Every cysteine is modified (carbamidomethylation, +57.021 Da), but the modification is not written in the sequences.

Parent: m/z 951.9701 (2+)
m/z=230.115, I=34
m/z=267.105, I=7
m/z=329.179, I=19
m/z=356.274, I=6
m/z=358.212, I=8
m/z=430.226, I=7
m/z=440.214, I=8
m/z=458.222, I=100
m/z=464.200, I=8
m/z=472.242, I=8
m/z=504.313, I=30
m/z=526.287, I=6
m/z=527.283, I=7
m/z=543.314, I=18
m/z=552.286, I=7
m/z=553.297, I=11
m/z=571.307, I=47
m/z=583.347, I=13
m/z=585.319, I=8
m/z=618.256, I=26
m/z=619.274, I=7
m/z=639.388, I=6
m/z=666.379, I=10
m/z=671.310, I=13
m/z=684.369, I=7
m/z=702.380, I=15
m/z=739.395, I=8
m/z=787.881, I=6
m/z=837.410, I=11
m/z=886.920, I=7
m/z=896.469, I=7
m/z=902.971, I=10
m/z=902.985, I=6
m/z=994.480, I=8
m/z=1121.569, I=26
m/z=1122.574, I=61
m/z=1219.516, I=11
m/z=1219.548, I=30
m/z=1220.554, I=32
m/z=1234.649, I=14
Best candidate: TQVEILPQGHES[Phospho]PIFK - firm, 99%
Modified residues: phosphorylation on S12
Elemental formula: C83H132N21O28P
Error: -1.7 ppm
Explained intensity: 69%
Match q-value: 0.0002
Protein: Macrophage-capping protein (CAPG, P40121)
Organism: Homo sapiens
Cleavage: one end was not made by the enzyme
Order not fixed by the main ion series: T1-Q2, P7-H10, P13-K16
Labelled peaks: 504.313 y4; 671.310 y5; 1219.548 y10; 787.881 y13++; 837.410 y14++; 230.115 b2; 329.179 b3; 458.222 b4; 571.307 b5; 552.286 b10++; 702.380 y6-H3PO4; 896.469 y8-H3PO4; 1121.569 y10-H3PO4; 1234.649 y11-H3PO4; 440.214 b4-H2O; 553.297 b5-H2O; 666.379 b6-H2O; 430.226 a4; 543.314 a5; 902.985 precursor-H3PO4++; 267.105 int HE; 358.212 int PIF; 1220.554 y10 13C

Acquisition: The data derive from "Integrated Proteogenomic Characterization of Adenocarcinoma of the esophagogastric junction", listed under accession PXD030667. organism=Homo sapiens. Enzyme: trypsin. Tandem mass spectra were obtained on autoflex.